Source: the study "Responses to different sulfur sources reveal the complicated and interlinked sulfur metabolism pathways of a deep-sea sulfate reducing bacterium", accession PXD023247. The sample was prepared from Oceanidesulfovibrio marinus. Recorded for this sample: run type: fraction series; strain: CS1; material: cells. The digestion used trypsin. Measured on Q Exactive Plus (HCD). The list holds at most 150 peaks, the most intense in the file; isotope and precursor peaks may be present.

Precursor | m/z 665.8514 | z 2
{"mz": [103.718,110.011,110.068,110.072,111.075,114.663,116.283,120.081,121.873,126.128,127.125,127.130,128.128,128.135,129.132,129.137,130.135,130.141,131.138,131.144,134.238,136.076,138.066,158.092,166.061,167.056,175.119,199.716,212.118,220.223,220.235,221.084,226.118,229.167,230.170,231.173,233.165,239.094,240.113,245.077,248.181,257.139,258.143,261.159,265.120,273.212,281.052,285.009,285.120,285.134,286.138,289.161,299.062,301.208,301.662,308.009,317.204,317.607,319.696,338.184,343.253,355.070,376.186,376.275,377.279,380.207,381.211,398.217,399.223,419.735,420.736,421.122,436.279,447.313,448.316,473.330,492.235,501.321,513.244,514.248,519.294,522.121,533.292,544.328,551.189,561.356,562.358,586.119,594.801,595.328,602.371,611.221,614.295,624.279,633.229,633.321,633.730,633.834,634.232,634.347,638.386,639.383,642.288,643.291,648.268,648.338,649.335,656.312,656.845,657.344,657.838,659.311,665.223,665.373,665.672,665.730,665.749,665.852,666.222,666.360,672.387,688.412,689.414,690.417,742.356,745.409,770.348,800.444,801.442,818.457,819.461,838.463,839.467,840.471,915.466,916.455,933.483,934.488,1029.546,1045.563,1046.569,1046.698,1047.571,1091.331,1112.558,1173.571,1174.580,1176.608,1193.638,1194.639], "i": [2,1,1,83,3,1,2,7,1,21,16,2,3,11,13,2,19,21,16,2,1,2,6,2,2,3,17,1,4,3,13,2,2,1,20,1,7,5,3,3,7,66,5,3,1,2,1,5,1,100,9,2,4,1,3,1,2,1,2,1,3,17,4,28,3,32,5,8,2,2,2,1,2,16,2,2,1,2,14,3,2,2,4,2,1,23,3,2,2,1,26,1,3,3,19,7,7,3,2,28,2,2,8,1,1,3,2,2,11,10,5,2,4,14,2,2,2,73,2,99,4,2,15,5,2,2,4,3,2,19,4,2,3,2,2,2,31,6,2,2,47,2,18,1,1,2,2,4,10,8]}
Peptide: HFLDEQNAK(+229.16)
Match confidence: 0.99
Not ruled out: n/a
Elemental formula: C56[13C]4H92N15[15N]O18
Matched intensity: 76%
Backbone bonds with an ion: 8 of 8
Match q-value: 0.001
From protein: Class I SAM-dependent methyltransferase (E8L03_13100, A0ABX6NHS8)
Protein positions: 234-242
Taxon: Oceanidesulfovibrio marinus
Residues the ladder does not order: none
What each peak is:
110.072 immonium H
111.075 immonium H isotope
120.081 immonium F
126.128 reporter
127.125 reporter
127.130 reporter
128.128 reporter
128.135 reporter
129.132 reporter
129.137 reporter
130.135 reporter
130.141 reporter
131.138 reporter
131.144 reporter
230.170 intact tag
231.173 intact tag isotope
233.165 int. FL-CO
245.077 int. DE
257.139 a2
258.143 a2 isotope
261.159 int. FL
285.134 b2
286.138 b2 isotope
376.186 int. FLD
376.275 y1
377.279 y1 isotope
380.207 b3-H2O
381.211 b3-H2O isotope
398.217 b3
399.223 b3 isotope
447.313 y2
448.316 y2 isotope
513.244 b4
514.248 b4 isotope
544.328 y3-NH3
561.356 y3
562.358 y3 isotope
614.295 a5
624.279 b5-H2O
642.288 b5
643.291 b5 isotope
656.845 parent-H2O²⁺
657.344 parent-H2O²⁺ isotope
665.852 parent²⁺
666.360 parent²⁺ isotope
672.387 y4-NH3
689.414 y4
690.417 y4 isotope
742.356 a6
770.348 b6
800.444 y5-H2O
801.442 y5-H2O isotope
818.457 y5
819.461 y5 isotope
915.466 y6-H2O
916.455 y6-NH3
933.483 y6
934.488 y6 isotope
1029.546 y7-NH3
1046.569 y7
1047.571 y7 isotope
1176.608 y8-NH3
1193.638 y8
1194.639 y8 isotope